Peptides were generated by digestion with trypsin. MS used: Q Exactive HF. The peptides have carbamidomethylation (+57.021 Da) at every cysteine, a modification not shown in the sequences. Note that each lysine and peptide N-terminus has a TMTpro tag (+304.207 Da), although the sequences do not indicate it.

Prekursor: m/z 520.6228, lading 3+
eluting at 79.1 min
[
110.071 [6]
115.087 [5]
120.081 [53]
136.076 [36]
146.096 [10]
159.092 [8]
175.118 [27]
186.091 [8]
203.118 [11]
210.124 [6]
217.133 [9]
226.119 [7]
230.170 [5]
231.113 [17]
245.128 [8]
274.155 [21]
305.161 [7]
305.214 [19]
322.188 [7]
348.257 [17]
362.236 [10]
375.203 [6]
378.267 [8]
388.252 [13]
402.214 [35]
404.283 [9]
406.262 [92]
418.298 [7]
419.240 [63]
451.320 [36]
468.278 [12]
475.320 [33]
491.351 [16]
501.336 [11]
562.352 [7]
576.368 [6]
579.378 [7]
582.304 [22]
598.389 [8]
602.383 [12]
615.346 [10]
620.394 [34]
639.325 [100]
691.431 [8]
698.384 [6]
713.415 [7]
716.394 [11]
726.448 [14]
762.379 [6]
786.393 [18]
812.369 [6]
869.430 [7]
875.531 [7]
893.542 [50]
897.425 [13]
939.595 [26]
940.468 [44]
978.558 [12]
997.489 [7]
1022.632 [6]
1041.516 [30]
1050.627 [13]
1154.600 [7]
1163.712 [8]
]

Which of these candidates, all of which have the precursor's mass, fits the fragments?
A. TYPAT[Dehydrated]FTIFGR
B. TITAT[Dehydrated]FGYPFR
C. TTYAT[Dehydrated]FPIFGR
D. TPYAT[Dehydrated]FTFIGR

Answer: B

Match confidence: good
Labelled peaks:
m/z 175.118: y1
m/z 322.188: y2
m/z 419.240: y3
m/z 210.124: y3^2+
m/z 582.304: y4
m/z 639.325: y5
m/z 786.393: y6
m/z 869.430: y7
m/z 940.468: y8
m/z 1041.516: y9
m/z 1154.600: y10
m/z 406.262: b1
m/z 620.394: b3
m/z 691.431: b4
m/z 978.558: b7
m/z 305.161: y2-17
m/z 402.214: y3-17
m/z 501.336: b2-18
m/z 602.383: b3-18
m/z 378.267: a1
m/z 491.351: a2
m/z 203.118: internal T[Dehydrated]F-28
m/z 217.133: internal PF-28
m/z 231.113: internal T[Dehydrated]F
m/z 245.128: internal PF
m/z 120.081: Imm-F
m/z 136.076: Imm-Y
m/z 305.214: whole tag